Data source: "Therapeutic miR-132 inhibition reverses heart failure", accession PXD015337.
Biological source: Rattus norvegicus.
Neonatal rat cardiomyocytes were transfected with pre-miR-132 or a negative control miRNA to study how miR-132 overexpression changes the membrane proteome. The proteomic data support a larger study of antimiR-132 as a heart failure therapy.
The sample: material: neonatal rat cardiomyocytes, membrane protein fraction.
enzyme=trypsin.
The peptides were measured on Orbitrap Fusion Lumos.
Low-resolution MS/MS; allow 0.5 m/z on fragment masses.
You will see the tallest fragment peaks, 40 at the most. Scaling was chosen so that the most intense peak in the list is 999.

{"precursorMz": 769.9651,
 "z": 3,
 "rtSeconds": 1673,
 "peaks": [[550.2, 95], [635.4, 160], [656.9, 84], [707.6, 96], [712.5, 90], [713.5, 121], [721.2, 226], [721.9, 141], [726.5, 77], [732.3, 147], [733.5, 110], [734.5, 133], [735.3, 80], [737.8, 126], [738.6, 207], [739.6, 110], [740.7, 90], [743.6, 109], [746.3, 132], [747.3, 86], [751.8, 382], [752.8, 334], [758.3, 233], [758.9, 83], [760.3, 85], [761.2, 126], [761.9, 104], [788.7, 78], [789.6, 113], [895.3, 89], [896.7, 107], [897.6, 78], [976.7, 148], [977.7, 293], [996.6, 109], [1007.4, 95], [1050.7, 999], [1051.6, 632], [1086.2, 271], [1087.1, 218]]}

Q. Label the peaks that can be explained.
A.
* 550.2 = y4
* 1007.4 = y7
* 656.9 = y10^2
* 707.6 = y11^2
* 788.7 = y12^2
* 896.7 = y14^2
* 1050.7 = y16^2
* 1086.2 = y17^2
* 732.3 = b6
* 895.3 = b7

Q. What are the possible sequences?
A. HAFC(cam)TDYTTGFC(cam)C(cam)HC(cam)QSR (confidence 99%)

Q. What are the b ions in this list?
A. b6 and b7.

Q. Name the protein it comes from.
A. Nidogen-2 (Nid2, B5DFC9), residues 514 to 531.

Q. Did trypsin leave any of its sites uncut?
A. Missed sites: 0.